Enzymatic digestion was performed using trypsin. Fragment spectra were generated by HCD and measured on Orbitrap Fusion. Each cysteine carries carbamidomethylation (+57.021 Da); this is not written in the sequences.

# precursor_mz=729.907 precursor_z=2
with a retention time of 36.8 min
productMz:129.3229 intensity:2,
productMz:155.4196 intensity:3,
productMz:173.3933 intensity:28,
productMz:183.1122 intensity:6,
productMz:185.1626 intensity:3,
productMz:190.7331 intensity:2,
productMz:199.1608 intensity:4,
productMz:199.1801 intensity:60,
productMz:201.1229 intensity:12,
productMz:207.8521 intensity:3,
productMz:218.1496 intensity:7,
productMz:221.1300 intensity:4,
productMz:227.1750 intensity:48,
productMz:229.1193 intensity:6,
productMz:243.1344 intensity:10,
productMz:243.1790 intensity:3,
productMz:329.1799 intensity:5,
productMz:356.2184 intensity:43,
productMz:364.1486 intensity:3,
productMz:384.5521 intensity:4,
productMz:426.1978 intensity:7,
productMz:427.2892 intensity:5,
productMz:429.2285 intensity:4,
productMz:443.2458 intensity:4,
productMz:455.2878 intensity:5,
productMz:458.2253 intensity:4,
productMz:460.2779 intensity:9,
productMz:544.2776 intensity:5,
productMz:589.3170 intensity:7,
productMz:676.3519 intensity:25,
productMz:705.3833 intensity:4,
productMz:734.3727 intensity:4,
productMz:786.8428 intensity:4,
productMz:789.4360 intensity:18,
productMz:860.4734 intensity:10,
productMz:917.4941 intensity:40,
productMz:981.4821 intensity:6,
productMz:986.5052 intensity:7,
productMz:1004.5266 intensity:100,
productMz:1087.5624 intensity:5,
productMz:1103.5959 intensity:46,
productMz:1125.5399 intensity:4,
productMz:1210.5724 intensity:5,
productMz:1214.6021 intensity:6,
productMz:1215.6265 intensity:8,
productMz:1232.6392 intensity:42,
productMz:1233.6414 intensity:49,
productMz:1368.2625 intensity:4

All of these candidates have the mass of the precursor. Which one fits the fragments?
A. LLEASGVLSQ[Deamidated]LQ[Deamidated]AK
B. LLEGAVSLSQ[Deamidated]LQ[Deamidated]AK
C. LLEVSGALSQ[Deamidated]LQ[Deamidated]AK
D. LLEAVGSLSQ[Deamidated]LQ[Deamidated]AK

Which one? C, LLEVSGALSQ[Deamidated]LQ[Deamidated]AK. Matches (b and y ions) = 9 for A, 9 for B, 13 for C and 9 for D.

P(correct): 0.99
Peak labels: 218.1496 -> y(2), 460.2779 -> y(4), 589.3170 -> y(5), 676.3519 -> y(6), 789.4360 -> y(7), 860.4734 -> y(8), 917.4941 -> y(9), 1004.5266 -> y(10), 1103.5959 -> y(11), 1232.6392 -> y(12), 227.1750 -> b(2), 356.2184 -> b(3), 455.2878 -> b(4), 201.1229 -> y(2)-17, 329.1799 -> y(3)-18, 443.2458 -> y(4)-17, 199.1801 -> a(2), 427.2892 -> a(4), 229.1193 -> int. EV, 243.1344 -> int. LE, 1233.6414 -> y(12)+i